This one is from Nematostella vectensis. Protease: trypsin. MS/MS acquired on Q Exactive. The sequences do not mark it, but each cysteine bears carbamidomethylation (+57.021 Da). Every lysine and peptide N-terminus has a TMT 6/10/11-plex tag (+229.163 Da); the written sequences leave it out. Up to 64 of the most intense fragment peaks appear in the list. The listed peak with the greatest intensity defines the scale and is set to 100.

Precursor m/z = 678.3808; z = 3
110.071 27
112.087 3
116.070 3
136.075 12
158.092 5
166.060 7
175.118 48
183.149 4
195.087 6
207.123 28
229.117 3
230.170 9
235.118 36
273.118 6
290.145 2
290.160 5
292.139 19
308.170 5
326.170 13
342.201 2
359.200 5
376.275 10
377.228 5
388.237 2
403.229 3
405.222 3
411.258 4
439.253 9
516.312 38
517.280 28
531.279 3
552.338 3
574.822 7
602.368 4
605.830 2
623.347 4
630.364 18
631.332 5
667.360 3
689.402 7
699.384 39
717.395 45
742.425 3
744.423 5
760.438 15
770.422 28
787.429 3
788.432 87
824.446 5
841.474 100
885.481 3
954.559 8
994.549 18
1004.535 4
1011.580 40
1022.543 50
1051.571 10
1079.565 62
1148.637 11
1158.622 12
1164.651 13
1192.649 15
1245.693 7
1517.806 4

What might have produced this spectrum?
1. GTEISAPHGIPLDLLDR - 99%

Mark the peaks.
imm. H 110.07, imm. R-NH3 112.09, y1-NH3 158.09, y1 175.12, int(HG) 195.09, int(PH-CO) 207.12, int(LD) 229.12, intact tag 230.17, int(PH) 235.12, y2-NH3 273.12, y2 290.15, int(PHG) 292.14, int(HGI) 308.17, int(PLD) 326.17, int(LDL) 342.20, b2 388.24, y3 403.23, int(PHGI) 405.22, int(IPLD) 439.25, y4 516.31, b3 517.28, b9-H2O++ 531.28, int(PLDLL) 552.34, y10++ 574.82, a4 602.37, y11++ 623.35, b4 630.36, int(PLDLLD) 667.36, a5 689.40, b5-H2O 699.38, b5 717.40, y6 744.42, a6 760.44, b6-H2O 770.42, b6 788.43, y7-NH3 824.45, y7 841.47, b7 885.48, y8 954.56, y9-NH3 994.55, b8-H2O 1004.54, y9 1011.58, b8 1022.54, a9 1051.57, b9 1079.57, y10 1148.64, a10 1164.65, b10 1192.65, y11 1245.69, b13 1517.81

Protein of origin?
RuvB-like helicase (NEMVEDRAFT_v1g186514, A7S760), residues 340 to 356.

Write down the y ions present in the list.
y1, y2, y3, y4, y6, y7, y8, y9, y10 and y11.